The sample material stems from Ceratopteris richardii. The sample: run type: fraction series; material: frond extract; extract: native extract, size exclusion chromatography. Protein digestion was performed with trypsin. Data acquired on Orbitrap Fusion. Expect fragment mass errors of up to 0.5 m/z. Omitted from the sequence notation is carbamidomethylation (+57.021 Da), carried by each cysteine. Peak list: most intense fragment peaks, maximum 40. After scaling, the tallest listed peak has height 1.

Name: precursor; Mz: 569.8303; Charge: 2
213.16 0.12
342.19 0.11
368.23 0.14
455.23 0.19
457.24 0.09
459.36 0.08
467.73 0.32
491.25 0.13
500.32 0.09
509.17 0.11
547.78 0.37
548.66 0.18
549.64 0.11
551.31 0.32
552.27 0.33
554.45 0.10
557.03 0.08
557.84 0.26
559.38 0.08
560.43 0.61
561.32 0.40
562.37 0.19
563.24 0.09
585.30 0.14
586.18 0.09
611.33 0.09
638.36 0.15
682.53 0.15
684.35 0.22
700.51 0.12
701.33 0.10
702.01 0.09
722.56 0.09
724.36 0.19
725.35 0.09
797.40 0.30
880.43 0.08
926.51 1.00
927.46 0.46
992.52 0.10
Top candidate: IVELVQFYK
Confidence: 0.99
PTMs: none
Calculated mass: 1137.6434 Da
Mass error: +2.3 ppm
Intensity explained: 45%
Source protein: glutathione transferase (KP509_20G007300, A0A8T2SDD8)
Organism: Ceratopteris richardii
Precursor neutral mass: 1137.646 Da
Fragment assignments:
926.51,y7
560.43,prec-H2O²⁺
927.46,y7 13C
797.40,y6
684.35,y5
455.23,b4
682.53,b6
585.30,y4
213.16,b2
342.19,b3
554.45,b5
992.52,b8
457.24,y3